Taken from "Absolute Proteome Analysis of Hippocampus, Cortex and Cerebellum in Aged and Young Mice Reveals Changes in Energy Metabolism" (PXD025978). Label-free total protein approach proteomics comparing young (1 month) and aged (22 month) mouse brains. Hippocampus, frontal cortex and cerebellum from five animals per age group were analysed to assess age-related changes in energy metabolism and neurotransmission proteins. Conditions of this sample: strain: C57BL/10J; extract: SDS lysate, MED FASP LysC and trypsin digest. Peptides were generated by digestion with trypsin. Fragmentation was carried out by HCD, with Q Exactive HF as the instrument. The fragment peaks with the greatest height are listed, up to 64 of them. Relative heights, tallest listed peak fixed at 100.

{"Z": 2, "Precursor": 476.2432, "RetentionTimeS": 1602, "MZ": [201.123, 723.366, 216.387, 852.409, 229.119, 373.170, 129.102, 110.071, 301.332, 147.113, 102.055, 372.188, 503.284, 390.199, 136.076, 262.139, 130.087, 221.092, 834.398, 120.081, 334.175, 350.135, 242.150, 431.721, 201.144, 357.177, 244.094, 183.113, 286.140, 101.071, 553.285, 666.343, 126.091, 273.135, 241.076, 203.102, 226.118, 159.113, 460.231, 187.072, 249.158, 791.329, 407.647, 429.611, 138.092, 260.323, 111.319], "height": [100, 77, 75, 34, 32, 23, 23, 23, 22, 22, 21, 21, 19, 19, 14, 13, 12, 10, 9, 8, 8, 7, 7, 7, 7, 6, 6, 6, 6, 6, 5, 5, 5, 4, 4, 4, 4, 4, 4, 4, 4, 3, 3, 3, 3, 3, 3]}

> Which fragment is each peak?
y1 147.113, y2 262.139, y3 390.199, y4 503.284, y5 666.343, y6 723.366, y7 852.409, b2 229.119, b3 286.140, y1-H2O 129.102, y1-NH3 130.087, y3-H2O 372.188, y3-NH3 373.170, y7-H2O 834.398, a2 201.123, internal-EG 187.072, internal-GY 221.092, internal-IQ 242.150, internal-QD 244.094, internal-GYI 334.175, internal-EGY 350.135, internal-IQD 357.177, Q immonium 101.071, E immonium 102.055, Y immonium 136.076

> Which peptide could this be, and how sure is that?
{"VEGYIQDK": "99%"}

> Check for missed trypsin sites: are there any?
No, none.

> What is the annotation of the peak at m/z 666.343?
m/z 666.343 is labelled y5, which refers to the last 5 residues (YIQDK), charge 1+.